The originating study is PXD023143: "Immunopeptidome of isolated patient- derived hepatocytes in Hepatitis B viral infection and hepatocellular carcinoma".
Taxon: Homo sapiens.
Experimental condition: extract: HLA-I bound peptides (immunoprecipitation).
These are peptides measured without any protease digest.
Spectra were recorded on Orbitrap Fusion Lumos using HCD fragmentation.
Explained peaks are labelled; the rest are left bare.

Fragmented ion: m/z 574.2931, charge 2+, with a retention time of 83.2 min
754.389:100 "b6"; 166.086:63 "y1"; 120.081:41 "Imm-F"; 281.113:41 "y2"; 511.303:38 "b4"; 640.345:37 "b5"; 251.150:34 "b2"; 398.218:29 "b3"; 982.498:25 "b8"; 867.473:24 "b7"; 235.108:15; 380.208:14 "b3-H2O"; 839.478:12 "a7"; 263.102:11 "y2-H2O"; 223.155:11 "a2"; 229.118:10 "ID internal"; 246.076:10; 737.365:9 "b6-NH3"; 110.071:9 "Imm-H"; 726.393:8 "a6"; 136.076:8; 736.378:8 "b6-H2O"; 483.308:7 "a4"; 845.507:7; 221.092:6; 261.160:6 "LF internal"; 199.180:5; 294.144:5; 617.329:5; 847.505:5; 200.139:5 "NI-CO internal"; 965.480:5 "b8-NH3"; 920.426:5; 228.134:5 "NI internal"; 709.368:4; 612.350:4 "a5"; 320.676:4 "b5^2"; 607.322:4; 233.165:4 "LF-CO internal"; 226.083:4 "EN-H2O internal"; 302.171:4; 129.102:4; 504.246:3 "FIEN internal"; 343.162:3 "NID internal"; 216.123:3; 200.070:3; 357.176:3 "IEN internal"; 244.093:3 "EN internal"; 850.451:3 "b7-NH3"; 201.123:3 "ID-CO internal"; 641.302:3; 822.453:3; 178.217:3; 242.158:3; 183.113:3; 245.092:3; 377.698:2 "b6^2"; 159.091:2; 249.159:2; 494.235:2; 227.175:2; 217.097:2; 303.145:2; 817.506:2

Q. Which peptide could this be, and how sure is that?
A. HLFIENIDF
ID confidence: confident, 99%

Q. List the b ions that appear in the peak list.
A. b2, b3, b4, b5, b6, b7 and b8.

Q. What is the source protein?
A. Apolipoprotein B-100 (APOB, P04114), residues 2230 to 2238.